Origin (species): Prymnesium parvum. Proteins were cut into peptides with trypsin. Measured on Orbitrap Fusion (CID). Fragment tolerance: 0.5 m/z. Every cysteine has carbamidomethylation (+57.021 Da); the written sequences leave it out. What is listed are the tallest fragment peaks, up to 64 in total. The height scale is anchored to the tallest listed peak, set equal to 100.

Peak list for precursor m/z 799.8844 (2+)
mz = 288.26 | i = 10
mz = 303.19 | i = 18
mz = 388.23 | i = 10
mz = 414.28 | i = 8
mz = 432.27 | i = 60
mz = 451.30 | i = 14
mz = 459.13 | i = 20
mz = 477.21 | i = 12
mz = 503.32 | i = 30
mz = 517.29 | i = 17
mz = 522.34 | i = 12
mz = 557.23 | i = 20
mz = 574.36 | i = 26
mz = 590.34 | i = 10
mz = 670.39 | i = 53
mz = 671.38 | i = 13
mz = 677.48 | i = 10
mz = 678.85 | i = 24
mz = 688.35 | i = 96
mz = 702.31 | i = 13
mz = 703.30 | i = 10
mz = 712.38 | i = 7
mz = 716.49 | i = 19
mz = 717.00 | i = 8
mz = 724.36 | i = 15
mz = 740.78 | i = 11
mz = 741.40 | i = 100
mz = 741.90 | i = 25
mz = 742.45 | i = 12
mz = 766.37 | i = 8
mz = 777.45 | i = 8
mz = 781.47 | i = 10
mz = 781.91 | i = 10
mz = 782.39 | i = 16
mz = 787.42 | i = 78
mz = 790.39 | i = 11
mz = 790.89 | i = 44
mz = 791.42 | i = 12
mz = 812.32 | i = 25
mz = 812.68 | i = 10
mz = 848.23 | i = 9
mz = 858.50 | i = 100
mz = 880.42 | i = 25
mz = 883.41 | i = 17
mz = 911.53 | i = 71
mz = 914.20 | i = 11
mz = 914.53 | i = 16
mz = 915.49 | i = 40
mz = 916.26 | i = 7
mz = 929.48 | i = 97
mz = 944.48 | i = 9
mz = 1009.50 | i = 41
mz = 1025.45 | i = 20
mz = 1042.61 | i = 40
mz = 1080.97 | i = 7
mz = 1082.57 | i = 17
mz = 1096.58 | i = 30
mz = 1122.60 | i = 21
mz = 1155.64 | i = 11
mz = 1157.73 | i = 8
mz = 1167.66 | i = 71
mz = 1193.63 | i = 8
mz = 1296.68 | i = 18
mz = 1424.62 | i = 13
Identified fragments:
p-H2O^2 790.89
y8 1009.50
y7 880.42
y11^2 678.85
y9 1122.60
b4-H2O 459.13
y3 451.30
b12 1424.62
y4 522.34
b4 477.21
y2 288.26
b3-H2O 388.23
b5 590.34
y10 1193.63
y6 766.37
Best candidate: EIYALENDEAYIR [99%]
Modifications: none
Elemental formula: C71H107N17O25
Theoretical neutral mass: 1597.7624 Da
Share of listed intensity explained: 17%
Bond coverage: 10 of 12
Source protein: peptidylprolyl isomerase (AB1Y20_009641, A0AB34K0Y8)
Protein positions: 38-50
Organism: Prymnesium parvum
Measured neutral mass: 1597.754 Da
Order taken from the database: E1-I2, D8-E9